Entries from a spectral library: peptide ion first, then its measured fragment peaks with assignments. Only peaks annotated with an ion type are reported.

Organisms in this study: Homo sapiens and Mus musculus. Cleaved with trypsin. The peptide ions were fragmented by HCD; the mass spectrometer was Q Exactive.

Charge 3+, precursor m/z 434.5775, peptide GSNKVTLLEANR
1. (102.0555;28) = imm E
2. (112.0872;9) = imm R-NH3
3. (117.0663;6) = a2
4. (145.0606;9) = b2
5. (158.0923;9) = y1-NH3
6. (175.1192;61) = y1
7. (272.1359;7) = y2-NH3
8. (289.1614;8) = y2
9. (360.1990;54) = y3
10. (387.2005;7) = b4
11. (471.2305;14) = y4-H2O
12. (486.2719;11) = b5
13. (489.2417;100) = y4
14. (569.3071;15) = b6-H2O
15. (587.3159;22) = b6
16. (602.3265;46) = y5
17. (700.3978;24) = b7
ID confidence: very strong, 99%

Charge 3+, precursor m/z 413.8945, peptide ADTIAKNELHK
1. (86.0971;75) = imm L/I
2. (87.0560;19) = imm N
3. (102.0554;43) = imm E
4. (110.0715;40) = imm H
5. (129.1025;100) = y1-H2O
6. (130.0866;26) = y1-NH3
7. (147.1132;22) = y1
8. (159.0768;30) = a2
9. (187.0714;26) = b2
10. (284.1717;8) = y2
11. (420.2394;29) = y7 2+
12. (476.7812;8) = y8 2+
13. (518.3030;58) = y9-H2O 2+
14. (575.8132;10) = y10-H2O 2+
15. (640.3424;10) = y5
16. (839.4705;21) = y7
ID confidence: very strong, 99%

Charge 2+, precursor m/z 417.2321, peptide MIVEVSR
1. (60.0453;4) = imm S
2. (72.0816;37) = imm V
3. (84.0450;8) = imm E-H2O
4. (86.0971;100) = imm L/I
5. (102.0553;6) = imm E
6. (104.0533;9) = imm M
7. (158.0925;2) = y1-NH3
8. (175.1190;12) = y1
9. (185.1649;13) = int IV-CO
10. (213.1597;5) = int IV
11. (217.1370;19) = a2
12. (237.1242;2) = y4-NH3 2+
13. (245.1307;4) = b2
14. (361.2190;3) = y3
15. (408.7212;2) = precursor-NH3 2+
16. (490.2626;3) = y4
17. (589.3300;16) = y5
18. (702.4160;2) = y6
ID confidence: very strong, 98%